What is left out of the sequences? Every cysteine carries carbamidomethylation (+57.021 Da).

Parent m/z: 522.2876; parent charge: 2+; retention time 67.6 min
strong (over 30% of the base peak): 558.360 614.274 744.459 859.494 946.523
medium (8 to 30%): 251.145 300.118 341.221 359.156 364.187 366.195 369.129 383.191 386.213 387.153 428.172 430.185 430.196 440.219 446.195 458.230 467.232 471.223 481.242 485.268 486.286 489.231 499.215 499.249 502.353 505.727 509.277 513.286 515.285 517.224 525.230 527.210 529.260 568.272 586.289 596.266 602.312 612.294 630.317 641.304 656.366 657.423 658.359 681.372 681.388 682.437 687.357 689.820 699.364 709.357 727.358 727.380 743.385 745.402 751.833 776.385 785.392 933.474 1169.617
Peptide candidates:
  PSDSVGAIIGK [confident]
Calculated monoisotopic mass: 1042.5659 Da
Mass error: -5.0 ppm
Matched intensity: 44%
Bond coverage: 7 of 10
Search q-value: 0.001
Observed mass: 1042.561 Da
Cleavage: one end was not made by the enzyme
Order not shown by the fragments: G6-A7, I9-K11
Explained peaks: b3 300.118, a4 359.156, b4 387.153, precursor-H2O 2+ 513.286, b6-H2O 525.230, y6 558.360, b7-H2O 596.266, b7 614.274, y7 657.423, a8 699.364, b8-H2O 709.357, b8 727.358, y8 744.459, y9 859.494, y10 946.523

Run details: The sample material stems from Adineta vaga. Sample details: material: whole animal soluble protein extract. Proteolysis: trypsin. Tandem mass spectra were obtained on timsTOF Pro.